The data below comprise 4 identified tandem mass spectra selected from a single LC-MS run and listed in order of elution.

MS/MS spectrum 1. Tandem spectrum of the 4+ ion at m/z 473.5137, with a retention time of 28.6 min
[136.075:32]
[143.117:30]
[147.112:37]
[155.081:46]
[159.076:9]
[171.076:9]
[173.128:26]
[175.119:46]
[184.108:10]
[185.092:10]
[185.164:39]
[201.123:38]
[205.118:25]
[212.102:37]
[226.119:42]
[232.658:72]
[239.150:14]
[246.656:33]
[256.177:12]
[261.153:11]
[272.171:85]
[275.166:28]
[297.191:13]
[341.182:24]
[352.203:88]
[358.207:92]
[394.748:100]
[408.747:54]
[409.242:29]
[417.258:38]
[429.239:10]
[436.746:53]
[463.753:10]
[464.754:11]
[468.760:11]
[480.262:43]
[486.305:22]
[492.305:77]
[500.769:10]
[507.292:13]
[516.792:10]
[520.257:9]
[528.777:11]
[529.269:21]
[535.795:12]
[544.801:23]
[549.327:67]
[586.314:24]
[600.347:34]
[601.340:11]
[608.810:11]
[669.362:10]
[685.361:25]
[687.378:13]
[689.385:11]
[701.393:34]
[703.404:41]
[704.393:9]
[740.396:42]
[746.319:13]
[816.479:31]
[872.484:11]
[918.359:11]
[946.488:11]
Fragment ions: 147.112 y1, 261.153 y2, 358.207 y3, 486.305 y4, 600.347 y5, 701.393 y6, 946.488 y9, 256.177 b2, 492.305 b4, 246.656 b4++, 549.327 b5, 275.166 b5++, 703.404 b7, 352.203 b7++, 816.479 b8, 408.747 b8++, 544.801 b11++, 341.182 y3-NH3, 464.754 y9-H2O++, 528.777 y10-H2O++, 529.269 y10-NH3++, 239.150 b2-NH3, 507.292 b10-H2O++, 535.795 b11-H2O++, 586.314 b12-H2O++, 468.760 precursor-H2O++++, 155.081 internal GP, 159.076 internal GT, 184.108 internal PN-CO, 212.102 internal PN
Candidate sequences: {"VRVHGPGIQSGTTNKPNK picked at isotope +1": "probable"}

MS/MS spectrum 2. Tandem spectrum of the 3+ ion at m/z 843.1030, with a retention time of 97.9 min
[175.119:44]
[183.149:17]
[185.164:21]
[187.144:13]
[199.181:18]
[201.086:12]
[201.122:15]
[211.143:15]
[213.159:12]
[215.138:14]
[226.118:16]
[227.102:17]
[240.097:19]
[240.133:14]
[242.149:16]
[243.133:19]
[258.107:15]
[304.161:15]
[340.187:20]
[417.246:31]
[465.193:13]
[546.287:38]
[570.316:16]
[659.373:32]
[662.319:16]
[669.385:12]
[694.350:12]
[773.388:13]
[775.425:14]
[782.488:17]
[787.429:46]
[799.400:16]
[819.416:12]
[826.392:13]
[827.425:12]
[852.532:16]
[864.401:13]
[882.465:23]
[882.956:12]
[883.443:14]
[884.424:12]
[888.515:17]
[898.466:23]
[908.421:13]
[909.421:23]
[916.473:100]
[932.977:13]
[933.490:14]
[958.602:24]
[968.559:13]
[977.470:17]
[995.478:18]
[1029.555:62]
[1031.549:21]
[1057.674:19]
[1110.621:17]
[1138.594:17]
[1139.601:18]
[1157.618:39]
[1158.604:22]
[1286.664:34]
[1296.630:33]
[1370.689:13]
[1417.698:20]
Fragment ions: 175.119 y1, 304.161 y2, 417.246 y3, 546.287 y4, 659.373 y5, 787.429 y6, 916.473 y7, 1029.555 y8, 1157.618 y9, 1286.664 y10, 1417.698 y11, 213.159 b2, 669.385 b6, 782.488 b7, 1110.621 b10, 1370.689 b12, 898.466 y7-H2O, 1139.601 y9-H2O, 185.164 a2, 201.086 internal EA, 215.138 internal LE-CO, 240.097 internal EQ-H2O, 242.149 internal LQ, 243.133 internal LE, 258.107 internal EQ
Candidate sequences: {"VLKEQALQEAMEQLEQLELER": "probable"}

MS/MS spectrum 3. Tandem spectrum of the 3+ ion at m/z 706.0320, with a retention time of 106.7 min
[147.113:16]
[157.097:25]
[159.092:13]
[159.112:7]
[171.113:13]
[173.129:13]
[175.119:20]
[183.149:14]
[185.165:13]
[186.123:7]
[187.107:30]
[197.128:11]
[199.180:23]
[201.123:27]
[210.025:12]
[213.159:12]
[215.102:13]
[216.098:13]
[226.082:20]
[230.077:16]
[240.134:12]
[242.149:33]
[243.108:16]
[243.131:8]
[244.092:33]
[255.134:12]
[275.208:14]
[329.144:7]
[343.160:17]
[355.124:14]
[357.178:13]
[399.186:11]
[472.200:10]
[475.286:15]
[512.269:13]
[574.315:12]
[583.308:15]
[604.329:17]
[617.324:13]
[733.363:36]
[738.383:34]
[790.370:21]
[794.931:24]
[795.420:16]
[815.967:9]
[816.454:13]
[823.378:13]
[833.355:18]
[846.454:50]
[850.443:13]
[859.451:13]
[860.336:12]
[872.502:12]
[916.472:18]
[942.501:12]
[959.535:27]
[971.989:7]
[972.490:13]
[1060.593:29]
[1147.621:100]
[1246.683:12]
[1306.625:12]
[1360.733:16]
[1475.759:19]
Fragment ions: 147.113 y1, 275.208 y2, 475.286 y4, 604.329 y5, 733.363 y6, 846.454 y7, 959.535 y8, 1060.593 y9, 1147.621 y10, 574.315 y10++, 1246.683 y11, 1360.733 y12, 1475.759 y13, 738.383 y13++, 794.931 y14++, 859.451 y15++, 916.472 y16++, 157.097 b1, 942.501 y8-NH3, 850.443 y15-H2O++, 971.989 y17-NH3++, 159.112 internal VS-CO, 187.107 internal VS, 216.098 internal NE-CO, 226.082 internal NE-H2O, 230.077 internal DN, 243.108 internal QN, 244.092 internal NE, 329.144 internal DNV, 343.160 internal LDN, 357.178 internal NEL, 972.490 y17-NH3++ isotope
Candidate sequences: {"(carb)-LQNELDNVSTLLEEAEKK": "secure"}

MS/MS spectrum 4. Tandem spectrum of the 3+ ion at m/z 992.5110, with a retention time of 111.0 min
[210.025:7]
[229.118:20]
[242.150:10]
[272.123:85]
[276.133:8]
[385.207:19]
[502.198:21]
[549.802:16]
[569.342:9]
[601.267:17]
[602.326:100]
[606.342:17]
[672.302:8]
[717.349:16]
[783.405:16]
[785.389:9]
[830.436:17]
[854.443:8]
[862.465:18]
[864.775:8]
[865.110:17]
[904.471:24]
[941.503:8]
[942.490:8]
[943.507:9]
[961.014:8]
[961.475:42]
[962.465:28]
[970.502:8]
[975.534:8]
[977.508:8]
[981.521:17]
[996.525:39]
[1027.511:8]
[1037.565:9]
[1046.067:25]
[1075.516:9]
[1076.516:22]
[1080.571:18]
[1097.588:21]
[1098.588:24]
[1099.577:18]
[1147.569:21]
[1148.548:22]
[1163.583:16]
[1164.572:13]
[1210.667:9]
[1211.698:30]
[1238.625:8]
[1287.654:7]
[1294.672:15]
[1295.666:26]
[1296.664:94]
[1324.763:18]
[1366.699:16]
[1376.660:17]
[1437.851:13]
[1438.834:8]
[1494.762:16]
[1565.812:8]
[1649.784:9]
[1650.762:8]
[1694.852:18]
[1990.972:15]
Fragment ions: 602.326 y6, 717.349 y7, 830.436 y8, 943.507 y9, 1080.571 y10, 1238.625 y12, 1295.666 y13, 1366.699 y14, 1494.762 y15, 1565.812 y16, 783.405 y16++, 1694.852 y17, 904.471 y18++, 961.014 y19++, 996.525 y20++, 1046.067 y21++, 1296.664 y26++, 864.775 y26+++, 1037.565 y21-NH3++, 1287.654 y26-H2O++, 242.150 internal AVA, 502.198 internal PSDMA, 601.267 internal PSDMAV, 865.110 y26+++ isotope
Candidate sequences: {"(ac)-DLLPSDMAVALLEAQAGTGHIIDPATSAR": "secure"}

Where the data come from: The sample analysed here came from Homo sapiens. Conditions of this sample: material: lung tissue; clinical group: adjacent non-malignant lung tissue; method: nanoLC-MS/MS, Q Exactive Plus, data-dependent, label-free. Proteins were cut into peptides with trypsin. Fragment ions were generated by HCD.